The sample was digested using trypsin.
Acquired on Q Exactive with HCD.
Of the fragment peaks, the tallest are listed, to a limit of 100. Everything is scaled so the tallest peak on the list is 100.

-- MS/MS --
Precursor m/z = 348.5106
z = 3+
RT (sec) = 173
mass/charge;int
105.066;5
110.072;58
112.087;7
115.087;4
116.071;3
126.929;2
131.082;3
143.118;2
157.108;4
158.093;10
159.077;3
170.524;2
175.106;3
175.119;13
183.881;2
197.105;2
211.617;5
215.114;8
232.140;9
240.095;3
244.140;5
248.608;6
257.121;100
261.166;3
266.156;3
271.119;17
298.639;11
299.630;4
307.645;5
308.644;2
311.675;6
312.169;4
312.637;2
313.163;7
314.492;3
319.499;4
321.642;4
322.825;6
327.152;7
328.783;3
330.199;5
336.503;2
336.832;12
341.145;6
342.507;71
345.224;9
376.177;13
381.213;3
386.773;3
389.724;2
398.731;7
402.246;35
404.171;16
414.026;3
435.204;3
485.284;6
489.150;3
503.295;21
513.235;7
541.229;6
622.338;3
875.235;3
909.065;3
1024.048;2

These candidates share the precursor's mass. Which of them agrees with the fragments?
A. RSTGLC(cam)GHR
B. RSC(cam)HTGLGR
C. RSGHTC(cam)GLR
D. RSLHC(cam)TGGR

Answer: B (RSC(cam)HTGLGR). Number of matched b and y ions: 3 for A, 11 for B, 4 for C and 4 for D.

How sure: firm, 99%
Fragment matches: 175.119: y1+ | 232.140: y2+ | 345.224: y3+ | 402.246: y4+ | 503.295: y5+ | 244.140: b2+ | 404.171: b3+ | 541.229: b4+ | 271.119: b4++ | 321.642: b5++ | 435.204: b8++ | 157.108: y1-H2O+ | 158.093: y1-NH3+ | 215.114: y2-NH3+ | 485.284: y5-H2O+ | 622.338: y6-H2O+ | 311.675: y6-H2O++ | 312.169: y6-NH3++ | 312.637: b5-H2O++ | 341.145: b6-H2O++ | 376.177: a3+ | 513.235: a4+ | 342.507: p-H2O+++ | 131.082: internal TG-CO | 159.077: internal TG | 110.072: imm. H | 112.087: imm. R-NH3